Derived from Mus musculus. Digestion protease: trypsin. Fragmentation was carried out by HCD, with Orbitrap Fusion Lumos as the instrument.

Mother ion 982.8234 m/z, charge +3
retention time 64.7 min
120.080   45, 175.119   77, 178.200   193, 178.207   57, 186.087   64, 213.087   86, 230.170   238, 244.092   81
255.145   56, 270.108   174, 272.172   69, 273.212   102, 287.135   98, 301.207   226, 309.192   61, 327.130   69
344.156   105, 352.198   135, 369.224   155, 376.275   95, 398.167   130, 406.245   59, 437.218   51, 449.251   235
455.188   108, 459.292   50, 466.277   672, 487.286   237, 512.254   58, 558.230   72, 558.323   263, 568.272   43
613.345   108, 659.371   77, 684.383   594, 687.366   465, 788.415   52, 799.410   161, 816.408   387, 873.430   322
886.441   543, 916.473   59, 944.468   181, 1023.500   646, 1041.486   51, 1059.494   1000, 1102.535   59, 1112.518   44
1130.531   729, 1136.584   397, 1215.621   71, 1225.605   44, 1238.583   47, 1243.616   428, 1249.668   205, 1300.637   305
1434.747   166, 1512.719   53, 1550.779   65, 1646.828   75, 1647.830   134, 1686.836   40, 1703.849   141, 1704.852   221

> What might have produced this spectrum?
[+229.1629]-AWAEEGADALGPDGQLLHSDAFPPPR
Estimated confidence: high

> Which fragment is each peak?
175.119 y1, 272.172 y2, 369.224 y3, 466.277 y4, 613.345 y5, 684.383 y6, 799.410 y7, 886.441 y8, 1023.500 y9, 512.254 y9(2+), 1136.584 y10, 1249.668 y11, 1434.747 y13, 1646.828 y15, 1703.849 y16, 301.207 b1, 487.286 b2, 558.323 b3, 687.366 b4, 816.408 b5, 873.430 b6, 944.468 b7, 1059.494 b8, 1130.531 b9, 1243.616 b10, 1300.637 b11, 1512.719 b13, 255.145 y2-NH3, 352.198 y3-NH3, 449.251 y4-NH3, 1686.836 y16-NH3, 1041.486 b8-H2O, 1112.518 b9-H2O, 1225.605 b10-H2O, 273.212 a1, 459.292 a2, 659.371 a4, 788.415 a5, 916.473 a7, 1102.535 a9, 1215.621 a10, 186.087 internal GQ, 213.087 internal PD, 244.092 internal GAD, 270.108 internal GPD, 327.130 internal GPDG, 398.167 internal PDGQ, 120.080 F immonium, 230.170 cleaved tag, 1647.830 y15 isotope, 1704.852 y16 isotope